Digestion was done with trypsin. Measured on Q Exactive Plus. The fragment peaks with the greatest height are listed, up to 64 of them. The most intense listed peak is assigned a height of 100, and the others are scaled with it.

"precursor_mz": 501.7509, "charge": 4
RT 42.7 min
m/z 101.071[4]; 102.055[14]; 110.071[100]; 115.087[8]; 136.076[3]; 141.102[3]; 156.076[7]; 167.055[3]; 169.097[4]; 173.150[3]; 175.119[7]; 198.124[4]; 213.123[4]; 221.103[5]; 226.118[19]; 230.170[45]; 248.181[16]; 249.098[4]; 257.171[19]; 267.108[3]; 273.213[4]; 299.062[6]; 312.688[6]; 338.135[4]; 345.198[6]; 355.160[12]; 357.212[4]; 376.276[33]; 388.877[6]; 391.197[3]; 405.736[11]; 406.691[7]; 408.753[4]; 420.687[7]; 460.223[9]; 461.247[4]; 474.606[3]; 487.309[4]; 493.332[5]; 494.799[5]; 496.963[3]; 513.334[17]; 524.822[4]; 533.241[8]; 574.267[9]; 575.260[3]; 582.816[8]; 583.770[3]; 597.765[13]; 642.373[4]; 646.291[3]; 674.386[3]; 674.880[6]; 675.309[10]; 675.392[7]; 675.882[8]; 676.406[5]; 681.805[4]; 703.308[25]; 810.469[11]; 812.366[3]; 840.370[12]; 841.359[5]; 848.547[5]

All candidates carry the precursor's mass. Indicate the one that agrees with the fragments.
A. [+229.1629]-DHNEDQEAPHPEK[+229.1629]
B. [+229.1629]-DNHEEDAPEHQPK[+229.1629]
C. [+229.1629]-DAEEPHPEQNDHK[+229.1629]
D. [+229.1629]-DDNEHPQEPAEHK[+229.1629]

D = [+229.1629]-DDNEHPQEPAEHK[+229.1629]. Matched b and y ions stand at 6 for A, 2 for B, 4 for C and 19 for D.

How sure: high, 99%
Annotation: 101.071 imm(Q), 102.055 imm(E), 110.071 imm(H), 141.102 internal-PA-28, 169.097 internal-PA, 198.124 internal-PQ-28, 226.118 internal-PQ, 230.170 intact tag, 249.098 internal-EH-18, 257.171 y2^2, 267.108 internal-EH, 312.688 y3-18^2, 345.198 b1, 355.160 internal-PQE, 357.212 y4^2, 376.276 y1, 388.877 y8^3, 405.736 y5^2, 420.687 b5^2, 460.223 b2, 461.247 y6-18^2, 513.334 y2, 533.241 b7^2, 574.267 b3, 582.816 y8^2, 597.765 b8^2, 642.373 y3, 646.291 b9^2, 681.805 b10^2, 703.308 b4, 810.469 y5, 840.370 b5